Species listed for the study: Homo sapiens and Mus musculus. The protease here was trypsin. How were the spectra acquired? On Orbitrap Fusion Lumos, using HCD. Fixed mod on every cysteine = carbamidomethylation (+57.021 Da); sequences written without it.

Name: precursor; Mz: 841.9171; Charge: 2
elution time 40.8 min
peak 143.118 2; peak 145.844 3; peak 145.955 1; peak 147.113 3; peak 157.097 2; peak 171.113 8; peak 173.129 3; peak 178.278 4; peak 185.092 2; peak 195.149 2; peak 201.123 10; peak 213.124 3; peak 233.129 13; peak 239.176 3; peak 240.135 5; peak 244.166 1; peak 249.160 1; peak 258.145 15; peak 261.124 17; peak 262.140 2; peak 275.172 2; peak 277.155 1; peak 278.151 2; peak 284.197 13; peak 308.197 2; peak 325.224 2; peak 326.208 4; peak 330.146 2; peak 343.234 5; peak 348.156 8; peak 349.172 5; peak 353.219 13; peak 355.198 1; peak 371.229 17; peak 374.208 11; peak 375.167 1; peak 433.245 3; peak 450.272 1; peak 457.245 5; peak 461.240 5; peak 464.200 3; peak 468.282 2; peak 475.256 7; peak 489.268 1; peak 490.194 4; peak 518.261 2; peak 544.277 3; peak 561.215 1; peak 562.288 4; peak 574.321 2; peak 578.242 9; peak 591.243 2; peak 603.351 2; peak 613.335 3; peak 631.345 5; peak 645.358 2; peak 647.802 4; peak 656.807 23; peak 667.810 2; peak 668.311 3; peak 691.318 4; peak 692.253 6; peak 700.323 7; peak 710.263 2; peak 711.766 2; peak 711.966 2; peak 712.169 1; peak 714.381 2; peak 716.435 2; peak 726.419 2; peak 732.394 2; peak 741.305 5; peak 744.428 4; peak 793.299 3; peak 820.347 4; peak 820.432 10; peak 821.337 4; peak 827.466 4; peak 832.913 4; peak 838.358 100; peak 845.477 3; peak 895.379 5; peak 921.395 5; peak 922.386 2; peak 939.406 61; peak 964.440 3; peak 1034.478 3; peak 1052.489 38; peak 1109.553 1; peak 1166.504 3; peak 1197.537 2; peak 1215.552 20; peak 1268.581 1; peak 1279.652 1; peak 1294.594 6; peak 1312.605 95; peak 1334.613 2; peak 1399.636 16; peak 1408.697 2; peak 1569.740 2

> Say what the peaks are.
y1 +K 147.113
y2 +D 262.140
y3 +S 349.172
y4 +D 464.200
y5 +N 578.242
y6 +Y 741.305
y7 +P 838.358
y8 +T 939.406
y9 +L 1052.489
y10 +Y 1215.552
y11 +P 1312.605
y11^2 656.807
y12 +S 1399.636
y12^2 700.323
y14 +GL 1569.740
b2 +LG 171.113
b3 +L 284.197
b4 +S 371.229
b5 +P 468.282
b6 +Y 631.345
b7 +L 744.428
b8 +T 845.477
y5-17 561.215
y7-18 820.347
y7-17 821.337
y8-18 921.395
y8-17 922.386
y9-18 1034.478
y10-18 1197.537
y11-18 1294.594
y11-18^2 647.802
y12-18^2 691.318
b4-18 353.219
b5-18 450.272
b6-18 613.335
b7-18 726.419
b8-18 827.466
a2 143.118
a4 343.234
a6 603.351
a7 716.435
precursor-18^2 832.913
int(SP-28) 157.097
int(LS-28) 173.129
int(SP) 185.092
int(LS) 201.123
int(PY-28) 233.129
int(GLS-18) 240.135
int(YL-28) 249.160
int(GLS) 258.145
int(PY) 261.124
int(YL) 277.155
int(SPY-18) 330.146
int(SPY) 348.156
int(GLSP) 355.198
int(PYL) 374.208
int(PYN) 375.167
int(LSPY) 461.240
int(PYLT) 475.256
int(PYND) 490.194
int(PYNDSD) 692.253

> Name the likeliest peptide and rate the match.
1) LGLSPYLTPYNDSDK, 99%

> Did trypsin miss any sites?
Zero missed sites.

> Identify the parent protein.
Pleckstrin homology domain-containing family G member 1 (PLEKHG1, Q9ULL1, Homo sapiens), residues 1338 to 1352.

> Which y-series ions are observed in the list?
y1, y2, y3, y4, y5, y6, y7, y8, y9, y10, y11, y12 and y14.